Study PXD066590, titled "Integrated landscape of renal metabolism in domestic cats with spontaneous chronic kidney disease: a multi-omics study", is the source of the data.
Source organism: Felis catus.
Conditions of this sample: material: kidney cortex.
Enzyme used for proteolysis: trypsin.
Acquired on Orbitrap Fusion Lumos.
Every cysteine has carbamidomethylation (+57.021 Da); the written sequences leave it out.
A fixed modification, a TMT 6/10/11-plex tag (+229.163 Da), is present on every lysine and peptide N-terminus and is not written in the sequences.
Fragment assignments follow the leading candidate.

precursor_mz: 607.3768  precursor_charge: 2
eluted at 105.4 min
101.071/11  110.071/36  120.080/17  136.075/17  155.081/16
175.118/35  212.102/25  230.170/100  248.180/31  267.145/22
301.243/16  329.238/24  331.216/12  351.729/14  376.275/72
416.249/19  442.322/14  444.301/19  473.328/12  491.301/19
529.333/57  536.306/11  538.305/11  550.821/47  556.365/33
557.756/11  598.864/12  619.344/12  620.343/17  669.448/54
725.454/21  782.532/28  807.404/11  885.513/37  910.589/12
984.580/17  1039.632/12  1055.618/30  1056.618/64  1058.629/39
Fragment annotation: 175.118 = y1 +R | 885.513 = y7 | 329.238 = b1 +V | 442.322 = b2 +I | 556.365 = b3 +N | 669.448 = b4 +L | 782.532 = b5 +L | 910.589 = b6 +Q | 1039.632 = b7 +E | 301.243 = a1 | 598.864 = prec-NH3 2+ | 101.071 = Imm-Q | 230.170 = cleaved tag
Possible sequences:
* VINLLQER	high
Modifications: only the fixed ones
Molecular formula: C51[13C]4H97N14[15N]O15
Monoisotopic mass: 1212.7393 Da
Mass error: -0.2 ppm
Matched intensity: 36%
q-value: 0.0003
Source protein: SEC24 homolog A, COPII coat complex component (SEC24A, A0ABI7ZL66)
Protein positions: 356-363
Organism: Felis catus